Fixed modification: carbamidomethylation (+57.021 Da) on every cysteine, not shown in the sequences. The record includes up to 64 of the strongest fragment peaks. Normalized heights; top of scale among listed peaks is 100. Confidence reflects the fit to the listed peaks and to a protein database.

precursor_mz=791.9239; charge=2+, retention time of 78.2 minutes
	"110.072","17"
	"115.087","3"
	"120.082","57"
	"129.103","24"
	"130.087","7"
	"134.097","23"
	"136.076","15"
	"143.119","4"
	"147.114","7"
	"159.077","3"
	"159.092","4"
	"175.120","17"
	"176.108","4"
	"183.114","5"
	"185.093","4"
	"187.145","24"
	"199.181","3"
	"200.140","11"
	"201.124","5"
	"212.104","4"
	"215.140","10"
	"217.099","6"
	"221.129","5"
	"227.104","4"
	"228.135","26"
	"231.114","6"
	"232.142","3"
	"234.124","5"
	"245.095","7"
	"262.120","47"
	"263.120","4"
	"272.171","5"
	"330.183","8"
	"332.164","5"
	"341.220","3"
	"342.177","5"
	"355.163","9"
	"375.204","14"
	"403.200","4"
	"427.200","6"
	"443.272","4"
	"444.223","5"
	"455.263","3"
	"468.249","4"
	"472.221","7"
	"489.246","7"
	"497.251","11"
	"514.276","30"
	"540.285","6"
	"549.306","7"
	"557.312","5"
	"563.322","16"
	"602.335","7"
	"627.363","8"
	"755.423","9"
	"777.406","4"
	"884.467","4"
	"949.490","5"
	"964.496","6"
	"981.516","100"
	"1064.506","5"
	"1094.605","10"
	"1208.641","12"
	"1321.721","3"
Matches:
#1 FNLNLPEQLPNQR: very high, 99%
Modified residues: none
Formula: C70H111N21O21
Error: +4.4 ppm
Intensity explained: 62%
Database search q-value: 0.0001
Protein: GmrSD restriction endonucleases N-terminal domain-containing protein (kuste4422, Q1Q598)
Residues: 149-161
Precursor neutral mass: 1581.833 Da
Order taken from the database: F1-N2, P10-Q12
Ion assignments: y(1) at 175.12, y(4) at 514.28, y(5) at 627.36, y(6) at 755.42, y(7) at 884.47, y(8) at 981.52, y(9) at 1094.61, y(10) at 1208.64, y(11) at 1321.72, b(2) at 262.12, b(3) at 375.20, b(4) at 489.25, b(5) at 602.34, y(4)-NH3 at 497.25, y(8)-NH3 at 964.50, b(2)-NH3 at 245.10, b(4)-NH3 at 472.22, a(2) at 234.12, internal NL-CO at 200.14, internal PN at 212.10, internal PE at 227.10, internal NL at 228.14, internal LNL at 341.22, internal NLN at 342.18, internal PEQ at 355.16, internal NLNL at 455.26, internal LPEQ at 468.25, Imm-F at 120.08

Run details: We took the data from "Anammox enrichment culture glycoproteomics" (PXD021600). Species listed for the study: Candidatus Kuenenia stuttgartensis and Candidatus Brocadia sapporoensis. Recorded for this sample: material: enrichment culture biomass. Proteins were cut into peptides with trypsin. Instrument = Q Exactive; fragmentation = HCD.